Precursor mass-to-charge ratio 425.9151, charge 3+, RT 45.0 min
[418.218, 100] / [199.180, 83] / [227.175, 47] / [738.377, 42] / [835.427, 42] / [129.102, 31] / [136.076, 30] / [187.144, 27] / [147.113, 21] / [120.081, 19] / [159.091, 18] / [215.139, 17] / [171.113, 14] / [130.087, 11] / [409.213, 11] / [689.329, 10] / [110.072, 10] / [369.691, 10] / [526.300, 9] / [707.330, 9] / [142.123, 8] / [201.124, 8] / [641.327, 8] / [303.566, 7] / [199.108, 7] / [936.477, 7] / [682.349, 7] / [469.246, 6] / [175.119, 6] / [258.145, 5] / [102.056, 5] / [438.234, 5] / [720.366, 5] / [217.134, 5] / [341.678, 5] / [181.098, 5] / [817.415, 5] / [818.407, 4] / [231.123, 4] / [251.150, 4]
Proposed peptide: ILLTPPDHLEK
Assignment confidence: 0.99
Other candidates: none
Mass error: +0.0 ppm
Share of listed intensity explained: 80%
Bond coverage: 7 of 10
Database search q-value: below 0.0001
Protein match: NADPH:adrenodoxin oxidoreductase, mitochondrial (FDXR, P08165)
Location: 195-205
Order not shown by the fragments: H8-E10
Fragment assignments: 102.056 = Imm-E, 110.072 = Imm-H, 129.102 = y1-H2O, 130.087 = y1-NH3, 147.113 = y1, 171.113 = int. TP-CO, 181.098 = int. TP-H2O, 187.144 = int. LT-CO, 199.108 = int. TP, 199.180 = a2, 215.139 = int. LT, 227.175 = b2, 251.150 = int. HL, 258.145 = y2-H2O, 369.691 = y6++, 409.213 = y7-H2O++, 418.218 = y7++, 526.300 = y4, 641.327 = y5, 689.329 = int. PPDHLE, 720.366 = y6-H2O, 738.377 = y6, 817.415 = y7-H2O, 818.407 = y7-NH3, 835.427 = y7, 936.477 = y8

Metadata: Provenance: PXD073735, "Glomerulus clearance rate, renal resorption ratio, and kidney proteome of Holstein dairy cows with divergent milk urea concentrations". The sample originates from Bos taurus. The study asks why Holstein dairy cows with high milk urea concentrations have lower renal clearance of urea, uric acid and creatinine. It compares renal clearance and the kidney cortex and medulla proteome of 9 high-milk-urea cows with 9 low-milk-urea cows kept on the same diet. Recorded for this sample: strain: German Holstein; material: kidney cortex and medulla; medium: total mixed ration, 15% crude protein. Proteolysis was carried out with trypsin. The data come from Q Exactive HF.